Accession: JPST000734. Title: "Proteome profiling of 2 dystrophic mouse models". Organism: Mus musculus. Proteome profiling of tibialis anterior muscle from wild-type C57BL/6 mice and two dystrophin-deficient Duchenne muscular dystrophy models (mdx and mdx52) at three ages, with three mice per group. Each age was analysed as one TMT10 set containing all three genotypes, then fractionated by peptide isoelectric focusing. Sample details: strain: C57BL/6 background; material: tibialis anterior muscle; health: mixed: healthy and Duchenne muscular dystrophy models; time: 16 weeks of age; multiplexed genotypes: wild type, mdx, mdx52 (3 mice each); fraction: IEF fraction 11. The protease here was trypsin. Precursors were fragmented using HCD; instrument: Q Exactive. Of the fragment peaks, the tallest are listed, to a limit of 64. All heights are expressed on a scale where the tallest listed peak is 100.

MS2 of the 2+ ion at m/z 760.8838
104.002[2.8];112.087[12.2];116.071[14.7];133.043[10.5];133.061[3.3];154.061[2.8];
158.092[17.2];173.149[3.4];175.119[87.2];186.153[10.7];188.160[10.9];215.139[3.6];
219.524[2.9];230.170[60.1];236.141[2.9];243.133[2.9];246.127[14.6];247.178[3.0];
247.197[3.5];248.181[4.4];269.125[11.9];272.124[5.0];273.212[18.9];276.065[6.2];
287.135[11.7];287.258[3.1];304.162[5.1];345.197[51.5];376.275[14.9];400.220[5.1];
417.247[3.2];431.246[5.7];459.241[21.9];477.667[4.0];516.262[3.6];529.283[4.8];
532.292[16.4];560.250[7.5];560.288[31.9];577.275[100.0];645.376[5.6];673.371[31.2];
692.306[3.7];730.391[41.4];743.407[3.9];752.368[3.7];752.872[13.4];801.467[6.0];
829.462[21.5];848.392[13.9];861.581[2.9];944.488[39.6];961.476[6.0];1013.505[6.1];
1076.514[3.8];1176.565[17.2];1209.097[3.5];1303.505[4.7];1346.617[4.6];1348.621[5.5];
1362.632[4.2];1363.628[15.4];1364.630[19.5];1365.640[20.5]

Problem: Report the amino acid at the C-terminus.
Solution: That is arginine (R).

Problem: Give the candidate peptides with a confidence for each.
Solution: (+229.16)-DNTLGVDC(+57.02)IER
Confidence: 0.99

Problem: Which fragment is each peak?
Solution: y1 at 175.12 | y2 at 304.16 | y3 at 417.25 | y4 at 577.28 | y5 at 692.31 | y7 at 848.39 | y8 at 961.48 | y10 at 1176.57 | b1 at 345.20 | b2 at 459.24 | b3 at 560.29 | b4 at 673.37 | b5 at 730.39 | b6 at 829.46 | b7 at 944.49 | y1-NH3 at 158.09 | y2-NH3 at 287.14 | y3-NH3 at 400.22 | y4-NH3 at 560.25 | a2 at 431.25 | a3 at 532.29 | a4 at 645.38 | a6 at 801.47 | parent-NH3++ at 752.37 | int(TL) at 215.14 | int(IE) at 243.13 | int(GVD) at 272.12 | int(DC(+57.02)) at 276.07 | imm. R-NH3 at 112.09 | imm. C(cam) at 133.04 | cleaved tag at 230.17

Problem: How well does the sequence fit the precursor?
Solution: We calculate m/z 760.8825, so the error is +1.8 ppm.

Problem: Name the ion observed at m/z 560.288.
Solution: The ion at m/z 560.288 is b3, corresponding to the first 3 residues (DNT), charge 1+.